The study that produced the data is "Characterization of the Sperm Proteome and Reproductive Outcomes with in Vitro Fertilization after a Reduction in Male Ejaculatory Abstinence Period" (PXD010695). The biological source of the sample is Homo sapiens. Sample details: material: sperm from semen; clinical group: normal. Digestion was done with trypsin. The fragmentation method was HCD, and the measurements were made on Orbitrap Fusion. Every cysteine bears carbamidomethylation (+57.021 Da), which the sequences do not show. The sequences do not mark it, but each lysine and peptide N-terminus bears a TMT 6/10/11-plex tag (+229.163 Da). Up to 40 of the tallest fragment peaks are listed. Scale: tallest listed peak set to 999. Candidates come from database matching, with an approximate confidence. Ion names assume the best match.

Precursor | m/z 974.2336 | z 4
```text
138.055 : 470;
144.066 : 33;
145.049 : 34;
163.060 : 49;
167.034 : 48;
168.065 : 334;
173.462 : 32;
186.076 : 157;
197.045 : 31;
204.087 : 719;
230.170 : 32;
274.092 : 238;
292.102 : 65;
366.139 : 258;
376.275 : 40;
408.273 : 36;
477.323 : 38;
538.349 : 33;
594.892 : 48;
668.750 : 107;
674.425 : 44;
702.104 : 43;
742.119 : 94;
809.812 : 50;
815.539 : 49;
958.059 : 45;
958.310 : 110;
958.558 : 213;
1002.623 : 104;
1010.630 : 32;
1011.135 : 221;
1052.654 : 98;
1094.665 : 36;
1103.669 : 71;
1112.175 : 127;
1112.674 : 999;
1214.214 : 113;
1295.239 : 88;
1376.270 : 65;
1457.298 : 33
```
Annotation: 376.275: y1 +K, 477.323: y2 +T, 815.539: b3 +KLD, 408.273: b3 2+, 538.349: b5 2+ +FI, 594.892: b6 2+ +I, 138.055: HexNAc fragment oxonium, 144.066: HexNAc fragment oxonium, 168.065: HexNAc-2H2O oxonium, 186.076: HexNAc-H2O oxonium, 204.087: HexNAc oxonium, 274.092: NeuAc-H2O oxonium, 292.102: NeuAc oxonium, 366.139: HexHexNAc oxonium, 674.425: Y0 3+, 742.119: Y1 3+, 809.812: Y2 3+, 1011.135: Y0 2+, 1112.674: Y1 2+, 1214.214: Y2 2+, 1295.239: Y3 2+, 1376.270: Y4 2+, 1457.298: Y5 2+, 230.170: tag ion
Interpretation: KLDFIILN(+1872.65)ETK
Confidence: 0.90
PTMs: an N-glycan of composition HexNAc3Hex6NeuAc1 on N8
Elemental formula: C157[13C]12H280N21[15N]3O77
Calculated mass: 3892.9046 Da
Intensity explained: 78%
Backbone bonds with an ion: 5 of 10
Source protein: Dipeptidyl peptidase 4 (DPP4, P27487)